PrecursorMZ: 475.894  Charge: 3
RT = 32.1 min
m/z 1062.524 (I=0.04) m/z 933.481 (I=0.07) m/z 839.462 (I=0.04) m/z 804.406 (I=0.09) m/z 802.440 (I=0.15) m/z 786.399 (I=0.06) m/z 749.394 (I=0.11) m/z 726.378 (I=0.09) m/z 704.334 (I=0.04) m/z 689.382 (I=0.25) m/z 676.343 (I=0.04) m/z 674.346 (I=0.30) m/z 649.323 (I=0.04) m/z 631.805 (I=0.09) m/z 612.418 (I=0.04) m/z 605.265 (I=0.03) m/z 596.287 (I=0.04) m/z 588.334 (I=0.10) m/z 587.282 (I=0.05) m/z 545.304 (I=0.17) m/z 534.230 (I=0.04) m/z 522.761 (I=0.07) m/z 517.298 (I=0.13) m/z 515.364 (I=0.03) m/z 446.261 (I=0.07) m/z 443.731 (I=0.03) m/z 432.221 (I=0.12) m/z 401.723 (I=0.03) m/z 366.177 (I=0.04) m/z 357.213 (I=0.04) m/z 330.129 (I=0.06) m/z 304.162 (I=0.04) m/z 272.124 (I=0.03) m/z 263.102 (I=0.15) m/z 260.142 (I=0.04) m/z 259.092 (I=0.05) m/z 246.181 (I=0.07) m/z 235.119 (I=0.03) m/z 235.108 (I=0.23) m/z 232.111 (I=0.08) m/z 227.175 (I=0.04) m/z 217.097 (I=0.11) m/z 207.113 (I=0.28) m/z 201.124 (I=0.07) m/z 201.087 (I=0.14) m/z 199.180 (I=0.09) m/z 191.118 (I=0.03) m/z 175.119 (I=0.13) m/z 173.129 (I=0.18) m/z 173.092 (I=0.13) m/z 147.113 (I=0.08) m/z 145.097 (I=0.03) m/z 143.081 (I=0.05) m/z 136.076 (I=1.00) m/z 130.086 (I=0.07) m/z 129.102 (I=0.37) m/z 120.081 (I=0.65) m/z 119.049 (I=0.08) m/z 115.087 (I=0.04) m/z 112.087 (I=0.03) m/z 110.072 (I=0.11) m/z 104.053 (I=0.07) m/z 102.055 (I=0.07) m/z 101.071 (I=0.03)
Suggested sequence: YAEEMKEIQER
P(correct): 0.99
Modifications: none
Molecular formula: C60H96N16O22S
Backbone bonds with an ion: 10 of 10
Residues whose order the peaks leave open: none
Identified fragments:
m/z 1062.524 (I=0.04) [y8] m/z 933.481 (I=0.07) [y7] m/z 839.462 (I=0.04) [unassigned] m/z 804.406 (I=0.09) [unassigned] m/z 802.440 (I=0.15) [y6] m/z 786.399 (I=0.06) [unassigned] m/z 749.394 (I=0.11) [unassigned] m/z 726.378 (I=0.09) [unassigned] m/z 704.334 (I=0.04) [unassigned] m/z 689.382 (I=0.25) [unassigned] m/z 676.343 (I=0.04) [unassigned] m/z 674.346 (I=0.30) [y5] m/z 649.323 (I=0.04) [unassigned] m/z 631.805 (I=0.09) [y10^2] m/z 612.418 (I=0.04) [unassigned] m/z 605.265 (I=0.03) [unassigned] m/z 596.287 (I=0.04) [y9^2] m/z 588.334 (I=0.10) [unassigned] m/z 587.282 (I=0.05) [y9-H2O^2] m/z 545.304 (I=0.17) [y4] m/z 534.230 (I=0.04) [unassigned] m/z 522.761 (I=0.07) [y8-H2O^2] m/z 517.298 (I=0.13) [unassigned] m/z 515.364 (I=0.03) [unassigned] m/z 446.261 (I=0.07) [unassigned] m/z 443.731 (I=0.03) [unassigned] m/z 432.221 (I=0.12) [y3] m/z 401.723 (I=0.03) [y6^2] m/z 366.177 (I=0.04) [unassigned] m/z 357.213 (I=0.04) [unassigned] m/z 330.129 (I=0.06) [int. AEE] m/z 304.162 (I=0.04) [y2] m/z 272.124 (I=0.03) [unassigned] m/z 263.102 (I=0.15) [unassigned] m/z 260.142 (I=0.04) [int. MK] m/z 259.092 (I=0.05) [int. EE] m/z 246.181 (I=0.07) [unassigned] m/z 235.119 (I=0.03) [unassigned] m/z 235.108 (I=0.23) [b2] m/z 232.111 (I=0.08) [unassigned] m/z 227.175 (I=0.04) [unassigned] m/z 217.097 (I=0.11) [b2-H2O] m/z 207.113 (I=0.28) [a2] m/z 201.124 (I=0.07) [unassigned] m/z 201.087 (I=0.14) [int. AE] m/z 199.180 (I=0.09) [unassigned] m/z 191.118 (I=0.03) [unassigned] m/z 175.119 (I=0.13) [y1] m/z 173.129 (I=0.18) [unassigned] m/z 173.092 (I=0.13) [int. AE-CO] m/z 147.113 (I=0.08) [unassigned] m/z 145.097 (I=0.03) [unassigned] m/z 143.081 (I=0.05) [unassigned] m/z 136.076 (I=1.00) [immonium Y] m/z 130.086 (I=0.07) [unassigned] m/z 129.102 (I=0.37) [unassigned] m/z 120.081 (I=0.65) [unassigned] m/z 119.049 (I=0.08) [unassigned] m/z 115.087 (I=0.04) [unassigned] m/z 112.087 (I=0.03) [immonium R-NH3] m/z 110.072 (I=0.11) [unassigned] m/z 104.053 (I=0.07) [immonium M] m/z 102.055 (I=0.07) [immonium E] m/z 101.071 (I=0.03) [immonium Q]
Further peaks fit a co-eluting peptide: FDTAAAEVK, 2+, precursor 476.24. Ions: y1 147.113, y2 246.181, b2 263.102, y4 446.261, y5 517.298, y6 588.334, y7 689.382, y8 804.406

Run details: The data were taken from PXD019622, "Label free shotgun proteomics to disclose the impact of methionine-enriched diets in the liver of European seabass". Organism(s): Dicentrarchus labrax. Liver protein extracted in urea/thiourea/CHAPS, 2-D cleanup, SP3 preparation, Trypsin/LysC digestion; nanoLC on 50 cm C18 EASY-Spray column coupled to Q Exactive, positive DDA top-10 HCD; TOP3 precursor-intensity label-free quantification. Experimental condition: material: liver; time: 85 days of feeding. The digest was prepared with trypsin. Acquisition instrument: Q Exactive.